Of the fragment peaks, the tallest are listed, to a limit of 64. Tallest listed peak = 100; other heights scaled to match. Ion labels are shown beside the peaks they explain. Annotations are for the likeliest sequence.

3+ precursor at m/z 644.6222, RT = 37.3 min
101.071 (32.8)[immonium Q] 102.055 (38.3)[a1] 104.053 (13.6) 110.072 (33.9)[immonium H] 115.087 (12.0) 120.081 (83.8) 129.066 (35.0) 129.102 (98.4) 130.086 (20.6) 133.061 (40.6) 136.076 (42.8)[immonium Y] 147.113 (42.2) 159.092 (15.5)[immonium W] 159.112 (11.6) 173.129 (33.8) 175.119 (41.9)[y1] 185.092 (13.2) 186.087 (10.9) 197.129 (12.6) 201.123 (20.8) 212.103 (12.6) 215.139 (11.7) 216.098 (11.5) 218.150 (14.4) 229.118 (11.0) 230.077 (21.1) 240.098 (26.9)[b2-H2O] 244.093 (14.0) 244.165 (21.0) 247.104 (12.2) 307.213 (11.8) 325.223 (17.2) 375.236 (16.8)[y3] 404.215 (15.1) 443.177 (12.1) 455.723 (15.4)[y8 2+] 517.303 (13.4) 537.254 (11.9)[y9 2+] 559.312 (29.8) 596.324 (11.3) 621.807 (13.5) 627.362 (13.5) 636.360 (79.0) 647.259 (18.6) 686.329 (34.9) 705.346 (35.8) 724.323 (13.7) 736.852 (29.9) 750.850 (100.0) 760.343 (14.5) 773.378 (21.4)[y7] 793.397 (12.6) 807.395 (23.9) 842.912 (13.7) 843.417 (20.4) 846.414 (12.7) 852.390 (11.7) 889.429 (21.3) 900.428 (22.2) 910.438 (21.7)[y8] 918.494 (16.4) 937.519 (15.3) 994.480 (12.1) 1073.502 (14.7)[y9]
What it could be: {"EQDQATWYHEGPDSLR": "probable"}
Elemental formula: C83H118N24O30; Calculated mass: 1930.8446 Da; Error: +0.1 ppm; Intensity explained: 21%; Backbone bonds with an ion: 5 of 15; Protein: SD09427p (U4-U6-60K, Q9VVI0); Protein positions: 190-205; Residues the ladder does not order: E1-W7, E10-D13, S14-L15

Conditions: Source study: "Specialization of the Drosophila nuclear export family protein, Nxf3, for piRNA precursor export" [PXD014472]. Sample source (organism): Drosophila melanogaster. Ovaries from about 100 w1118 flies lysed in RIPA buffer, Nxf3 immunoprecipitated with an antibody on protein A/G magnetic beads, trypsin-digested on beads, analysed on a Q Exactive HF and searched with SequestHT in Proteome Discoverer 2.2. Recorded for this sample: strain: w1118; material: ovary; genotype: wild type (control); time: 3-5 days old; treatment: Nxf3 immunoprecipitation; extract: anti-Nxf3 immunoprecipitate, on-bead trypsin digest. The peptides result from digestion with trypsin. The spectra come from Q Exactive HF, and fragmentation was by HCD.